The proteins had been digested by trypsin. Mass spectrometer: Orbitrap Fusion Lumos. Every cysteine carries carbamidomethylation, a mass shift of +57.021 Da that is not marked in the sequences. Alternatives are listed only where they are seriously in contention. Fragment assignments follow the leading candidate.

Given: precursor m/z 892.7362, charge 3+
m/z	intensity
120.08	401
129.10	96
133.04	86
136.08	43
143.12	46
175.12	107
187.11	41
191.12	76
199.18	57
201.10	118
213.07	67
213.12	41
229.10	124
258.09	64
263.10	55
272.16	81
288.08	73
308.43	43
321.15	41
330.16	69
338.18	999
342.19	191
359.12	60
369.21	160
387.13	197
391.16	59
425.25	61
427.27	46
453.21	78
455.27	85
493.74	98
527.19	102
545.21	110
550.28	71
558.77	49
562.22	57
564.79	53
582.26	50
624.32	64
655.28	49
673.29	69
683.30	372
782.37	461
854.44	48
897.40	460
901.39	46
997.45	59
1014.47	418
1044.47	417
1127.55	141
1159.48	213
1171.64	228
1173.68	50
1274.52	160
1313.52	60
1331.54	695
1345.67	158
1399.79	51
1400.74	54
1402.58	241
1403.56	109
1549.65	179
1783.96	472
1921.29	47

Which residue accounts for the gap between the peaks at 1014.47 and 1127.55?
For a gap of 113.08, the match is leucine or isoleucine (L/I), with residue mass 113.08.

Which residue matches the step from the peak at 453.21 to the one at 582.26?
The observed gap, 129.05, agrees with the residue mass of glutamate (E), 129.04.

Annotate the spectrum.
- 175.12: y1 +R
- 338.18: y2 +Y
- 453.21: y3 +D
- 582.26: y4 +E
- 683.30: y5 +T
- 782.37: y6 +V
- 897.40: y7 +D
- 1044.47: y8 +F
- 1159.48: y9 +D
- 1274.52: y10 +D
- 1331.54: y11 +G
- 1402.58: y12 +A
- 1549.65: y13 +F
- 258.09: b2 +CP
- 387.13: b3 +E
- 545.21: b5 +GT
- 673.29: b6 +K
- 901.39: b8 +PM
- 1014.47: b9 +L
- 1127.55: b10 +I
- 1345.67: b12 +FA
- 997.45: b18++
- 321.15: y2-NH3
- 1313.52: y11-H2O
- 527.19: b5-H2O
- 655.28: b6-H2O
- 133.04: a1
- 201.10: internal PM-CO
- 229.10: internal PM
- 263.10: internal DF
- 288.08: internal GDD
- 342.19: internal PML
- 359.12: internal AGDD
- 391.16: internal FAGD
- 455.27: internal PMLI
- 120.08: imm F
- 136.08: imm Y

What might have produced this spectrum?
1) CPEGTKPMLIFAGDDFDVTEDYR, almost certain

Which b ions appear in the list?
b2, b3, b5, b6, b8, b9, b10, b12 and b18.

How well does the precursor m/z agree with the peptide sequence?
The error is -0.6 ppm relative to the theoretical m/z of 892.7367.

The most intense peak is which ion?
m/z 338.18, ion y2, the last 2 residues (YR), charge 1+.

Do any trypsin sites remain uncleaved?
Missed cleavages: none.